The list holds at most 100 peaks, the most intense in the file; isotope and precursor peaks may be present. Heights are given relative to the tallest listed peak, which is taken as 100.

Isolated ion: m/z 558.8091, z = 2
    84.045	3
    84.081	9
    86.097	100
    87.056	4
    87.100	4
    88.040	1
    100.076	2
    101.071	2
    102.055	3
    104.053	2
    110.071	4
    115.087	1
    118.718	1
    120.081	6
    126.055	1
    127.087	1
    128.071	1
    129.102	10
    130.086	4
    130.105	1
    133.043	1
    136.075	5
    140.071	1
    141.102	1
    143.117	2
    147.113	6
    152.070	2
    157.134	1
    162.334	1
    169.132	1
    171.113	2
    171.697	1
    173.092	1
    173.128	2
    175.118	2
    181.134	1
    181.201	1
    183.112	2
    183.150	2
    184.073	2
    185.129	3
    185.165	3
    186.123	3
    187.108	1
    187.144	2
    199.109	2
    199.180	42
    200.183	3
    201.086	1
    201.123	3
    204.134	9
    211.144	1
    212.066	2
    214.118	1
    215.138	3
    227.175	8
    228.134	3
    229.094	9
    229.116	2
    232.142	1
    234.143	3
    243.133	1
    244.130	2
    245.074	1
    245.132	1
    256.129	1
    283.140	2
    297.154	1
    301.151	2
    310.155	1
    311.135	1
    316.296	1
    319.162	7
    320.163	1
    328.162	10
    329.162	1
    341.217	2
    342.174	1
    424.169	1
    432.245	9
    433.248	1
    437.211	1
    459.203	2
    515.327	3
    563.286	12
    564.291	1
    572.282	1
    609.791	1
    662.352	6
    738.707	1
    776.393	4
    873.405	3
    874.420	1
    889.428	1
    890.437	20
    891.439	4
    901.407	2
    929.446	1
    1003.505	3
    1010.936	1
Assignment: LINNVMLDGK
Probability: 0.99
Modified residues: none; Elemental formula: C48H85N13O15S; Monoisotopic mass: 1115.6009 Da; Error: +2.5 ppm; Intensity explained: 75%; Bonds covered: 8 of 9; Measured neutral mass: 1115.604 Da; Order not fixed by the main ion series: none
Matched peaks:
84.081	imm(K-NH3)
86.097	imm(L/I)
87.056	imm(N)
87.100	imm(L/I) 13C
88.040	imm(D)
104.053	imm(M)
129.102	y1-H2O
130.086	y1-NH3
130.105	y1-H2O 13C
147.113	y1
186.123	y2-H2O
187.108	y2-NH3
199.180	a2
200.183	a2 13C
201.123	int(LD-CO)
204.134	y2
214.118	int(NV)
227.175	b2
228.134	int(IN)
229.094	int(NN)
229.116	int(LD)
245.132	int(ML)
301.151	y3-H2O
319.162	y3
320.163	y3 13C
328.162	int(NNV)
329.162	int(NNV) 13C
341.217	b3
342.174	int(INN)
432.245	y4
433.248	y4 13C
437.211	y8-NH3^2
459.203	int(NNVM)
563.286	y5
564.291	y5 13C
662.352	y6
776.393	y7
873.405	y8-NH3
890.437	y8
891.439	y8 13C

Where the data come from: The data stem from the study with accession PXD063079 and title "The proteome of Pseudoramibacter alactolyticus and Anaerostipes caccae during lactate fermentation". The study's record names Anaerostipes caccae and Pseudoramibacter alactolyticus. Sample conditions: material: cells; time: mid-exponential phase. The digesting enzyme was trypsin. Spectra were recorded on Q Exactive using HCD fragmentation.